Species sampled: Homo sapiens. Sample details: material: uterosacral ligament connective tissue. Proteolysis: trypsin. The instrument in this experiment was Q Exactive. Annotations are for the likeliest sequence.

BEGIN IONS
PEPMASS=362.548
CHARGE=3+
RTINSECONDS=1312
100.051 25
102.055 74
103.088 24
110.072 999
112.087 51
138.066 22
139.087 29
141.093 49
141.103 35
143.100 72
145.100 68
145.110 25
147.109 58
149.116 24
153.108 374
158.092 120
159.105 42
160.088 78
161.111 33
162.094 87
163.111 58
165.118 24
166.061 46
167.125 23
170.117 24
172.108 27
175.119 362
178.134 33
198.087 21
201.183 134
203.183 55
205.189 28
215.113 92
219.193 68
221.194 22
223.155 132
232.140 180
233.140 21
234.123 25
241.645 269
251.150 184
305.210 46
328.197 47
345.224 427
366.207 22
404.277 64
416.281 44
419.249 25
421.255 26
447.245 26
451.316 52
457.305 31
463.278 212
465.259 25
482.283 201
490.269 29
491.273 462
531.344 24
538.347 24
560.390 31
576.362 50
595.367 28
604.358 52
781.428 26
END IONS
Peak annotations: [(175.119, "y1 +R"), (232.140, "y2 +G"), (345.224, "y3 +L"), (482.283, "y4 +H"), (241.645, "y4++"), (595.367, "y5 +I"), (491.273, "b2 +[+304.2054]-GE"), (604.358, "b3 +I"), (158.092, "y1-NH3"), (215.113, "y2-NH3"), (328.197, "y3-NH3"), (465.259, "y4-NH3"), (463.278, "a2"), (576.362, "a3"), (223.155, "int IH-CO"), (251.150, "int IH"), (421.255, "int IHLG"), (102.055, "imm. E"), (110.072, "imm. H"), (112.087, "imm. R-NH3"), (305.210, "cleaved tag")]
Suggested sequence: [+304.2054]-GEIHLGR, 98%
Modified residues: an iTRAQ 8-plex tag on the N-terminus
Theoretical neutral mass: 1084.6296 Da
Explained intensity: 66%
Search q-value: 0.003
Protein match: Complement component C9 (C9, P02748)
Position in protein: 299-305
Neutral mass: 1084.622 Da
Residues whose order the peaks leave open: G1-E2